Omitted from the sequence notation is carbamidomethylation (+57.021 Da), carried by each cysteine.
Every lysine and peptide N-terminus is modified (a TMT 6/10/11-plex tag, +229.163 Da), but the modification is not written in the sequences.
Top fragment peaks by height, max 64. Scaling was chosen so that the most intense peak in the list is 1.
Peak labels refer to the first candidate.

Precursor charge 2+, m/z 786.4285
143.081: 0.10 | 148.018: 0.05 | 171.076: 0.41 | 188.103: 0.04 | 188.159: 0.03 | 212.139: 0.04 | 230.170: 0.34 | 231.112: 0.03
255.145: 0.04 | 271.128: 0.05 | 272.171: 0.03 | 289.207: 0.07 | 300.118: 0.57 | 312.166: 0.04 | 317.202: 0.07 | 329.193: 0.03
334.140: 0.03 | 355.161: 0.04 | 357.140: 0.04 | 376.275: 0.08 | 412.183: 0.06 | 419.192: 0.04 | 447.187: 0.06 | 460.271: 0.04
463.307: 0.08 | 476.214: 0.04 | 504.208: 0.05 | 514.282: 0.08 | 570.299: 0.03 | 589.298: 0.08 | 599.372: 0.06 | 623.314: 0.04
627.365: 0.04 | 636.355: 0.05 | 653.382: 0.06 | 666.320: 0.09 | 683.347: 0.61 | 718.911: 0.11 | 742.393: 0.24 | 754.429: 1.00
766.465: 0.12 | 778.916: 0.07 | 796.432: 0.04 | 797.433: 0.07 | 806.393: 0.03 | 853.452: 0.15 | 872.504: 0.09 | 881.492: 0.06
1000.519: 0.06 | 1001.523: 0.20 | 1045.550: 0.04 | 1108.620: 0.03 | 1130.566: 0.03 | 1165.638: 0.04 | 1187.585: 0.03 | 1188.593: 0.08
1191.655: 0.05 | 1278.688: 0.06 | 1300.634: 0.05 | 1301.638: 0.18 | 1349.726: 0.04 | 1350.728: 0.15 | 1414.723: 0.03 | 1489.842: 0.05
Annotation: y1 (376.275); y2 (463.307); y3 (653.382); y4 (766.465); y5 (881.492); y7 (1108.620); b1 (317.202); b5 (806.393); y3-NH3 (636.355); y8-CH4SO (1191.655); b3-CH4SO (514.282); b4-CH4SO (627.365); b5-CH4SO (742.393); b7-CH4SO (1045.550); a1 (289.207); parent-CH4SO^2 (754.429); cleaved tag (230.170)
Top hit: SM(ox)NIDLW(kyn)SK
Estimated confidence: 0.40
Measured neutral mass: 1570.842 Da

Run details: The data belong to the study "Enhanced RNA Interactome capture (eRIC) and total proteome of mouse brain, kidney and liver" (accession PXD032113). The sample derives from Mus musculus. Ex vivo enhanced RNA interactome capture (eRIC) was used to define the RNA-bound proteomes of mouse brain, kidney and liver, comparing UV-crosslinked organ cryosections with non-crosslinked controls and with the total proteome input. Proteins were digested with trypsin. Mass spectrometer: Orbitrap Fusion Lumos.